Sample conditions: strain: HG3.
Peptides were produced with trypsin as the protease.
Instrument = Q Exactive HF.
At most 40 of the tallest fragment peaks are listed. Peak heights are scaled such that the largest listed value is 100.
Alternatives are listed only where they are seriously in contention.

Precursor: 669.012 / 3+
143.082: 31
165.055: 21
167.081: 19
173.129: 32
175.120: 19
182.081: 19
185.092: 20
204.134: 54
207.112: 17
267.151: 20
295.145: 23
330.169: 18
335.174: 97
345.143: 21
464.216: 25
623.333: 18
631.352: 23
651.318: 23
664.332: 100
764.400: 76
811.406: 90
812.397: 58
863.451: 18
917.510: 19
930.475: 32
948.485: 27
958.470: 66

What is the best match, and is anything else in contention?
AASIGHNLPSVFFSLEMGK (prob. 99%)

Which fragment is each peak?
143.082 = b2, 167.081 = int. PS-H2O, 185.092 = int. PS, 204.134 = y2, 267.151 = int. FF-CO, 295.145 = int. FF, 335.174 = y3, 464.216 = y4, 651.318 = b7, 664.332 = y6, 764.400 = b8, 811.406 = y7, 930.475 = b10-H2O, 948.485 = b10, 958.470 = y8

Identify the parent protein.
Replicative DNA helicase (dnaB, A0ACD4BBR4, Microbacterium maritypicum), residues 227 to 245.

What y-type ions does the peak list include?
y2, y3, y4, y6, y7 and y8.

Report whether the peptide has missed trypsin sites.
Zero missed sites.